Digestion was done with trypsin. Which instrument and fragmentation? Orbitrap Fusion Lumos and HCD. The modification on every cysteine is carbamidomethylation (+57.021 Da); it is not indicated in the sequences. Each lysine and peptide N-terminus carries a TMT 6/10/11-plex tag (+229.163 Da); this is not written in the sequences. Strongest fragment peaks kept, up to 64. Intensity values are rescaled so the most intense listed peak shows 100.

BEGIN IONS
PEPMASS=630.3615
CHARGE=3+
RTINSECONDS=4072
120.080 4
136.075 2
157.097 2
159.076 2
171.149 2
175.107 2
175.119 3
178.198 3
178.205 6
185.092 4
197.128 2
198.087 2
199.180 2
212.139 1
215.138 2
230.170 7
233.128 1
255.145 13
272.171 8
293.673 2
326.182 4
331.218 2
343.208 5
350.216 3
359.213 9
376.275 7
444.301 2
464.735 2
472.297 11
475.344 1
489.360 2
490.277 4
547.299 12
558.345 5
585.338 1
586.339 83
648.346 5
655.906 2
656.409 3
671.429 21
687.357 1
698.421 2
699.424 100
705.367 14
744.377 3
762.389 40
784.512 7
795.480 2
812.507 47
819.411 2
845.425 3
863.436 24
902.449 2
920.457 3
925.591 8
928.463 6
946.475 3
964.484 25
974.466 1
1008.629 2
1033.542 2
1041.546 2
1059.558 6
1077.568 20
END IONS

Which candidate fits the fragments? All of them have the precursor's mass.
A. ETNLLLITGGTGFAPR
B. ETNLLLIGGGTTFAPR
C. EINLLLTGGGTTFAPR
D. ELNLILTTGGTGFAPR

ELNLILTTGGTGFAPR, candidate D. Matched b and y ions stand at 10 for A, 6 for B, 13 for C and 17 for D.

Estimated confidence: near certain
Peak assignments: b4+ 699.424 | b3+ 586.339 | b5+ 812.507 | y8+ 762.389 | y10+ 964.484 | y9+ 863.436 | a4+ 671.429 | y11+ 1077.568 | y7+ 705.367 | y2-NH3+ 255.145 | y5+ 547.299 | b2+ 472.297 | b1+ 359.213 | b6+ 925.591 | y2+ 272.171 | tag ion 230.170 | a5+ 784.512 | y11-H2O+ 1059.558 | y3+ 343.208 | a3+ 558.345 | y6+ 648.346 | imm. F 120.080 | y3-NH3+ 326.182 | y4+ 490.277 | y1+ 175.119 | y9-H2O+ 845.425 | y10-H2O+ 946.475 | y8-H2O+ 744.377 | int TG 159.076 | b7-H2O+ 1008.629 | b5-NH3+ 795.480 | int LT-H2O 197.128 | int LT 215.138 | a2+ 444.301 | a1+ 331.218 | y7-H2O+ 687.357